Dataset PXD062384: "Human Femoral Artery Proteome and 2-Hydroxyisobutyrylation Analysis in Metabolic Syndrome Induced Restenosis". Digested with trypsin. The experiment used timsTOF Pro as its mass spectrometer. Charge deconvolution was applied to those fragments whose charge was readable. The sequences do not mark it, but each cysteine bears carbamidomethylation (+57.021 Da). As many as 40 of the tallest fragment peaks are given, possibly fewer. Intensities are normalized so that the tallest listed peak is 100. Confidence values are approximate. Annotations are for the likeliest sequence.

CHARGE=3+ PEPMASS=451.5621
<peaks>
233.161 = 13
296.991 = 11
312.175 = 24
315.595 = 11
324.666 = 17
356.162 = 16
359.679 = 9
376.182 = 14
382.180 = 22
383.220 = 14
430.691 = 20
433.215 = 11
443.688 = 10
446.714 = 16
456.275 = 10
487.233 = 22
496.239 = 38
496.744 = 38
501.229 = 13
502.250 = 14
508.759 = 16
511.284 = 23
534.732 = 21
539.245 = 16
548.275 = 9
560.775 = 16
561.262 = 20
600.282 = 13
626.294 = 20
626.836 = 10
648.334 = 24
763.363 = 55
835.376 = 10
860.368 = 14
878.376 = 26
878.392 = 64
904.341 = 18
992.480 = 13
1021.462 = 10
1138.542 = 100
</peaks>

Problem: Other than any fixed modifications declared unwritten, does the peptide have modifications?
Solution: Yes, it has deamidation on N6.

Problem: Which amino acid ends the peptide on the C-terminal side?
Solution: Arginine, i.e. R.

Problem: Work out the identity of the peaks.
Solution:
- y2, 312.18
- y3, 383.22
- y4, 511.28
- y5, 648.33
- y5²⁺, 324.67
- y6, 763.36
- y6²⁺, 382.18
- y7, 878.39
- y8²⁺, 496.24
- y9, 1138.54
- y7-H2O, 860.37
- y7-H2O²⁺, 430.69
- y8-H2O²⁺, 487.23
- y9-H2O²⁺, 560.78
- y9-NH3²⁺, 561.26
- y8²⁺ iso1, 496.74

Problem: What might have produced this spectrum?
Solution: TLFLDN[Deamidated]HQAHR
Certainty: 99%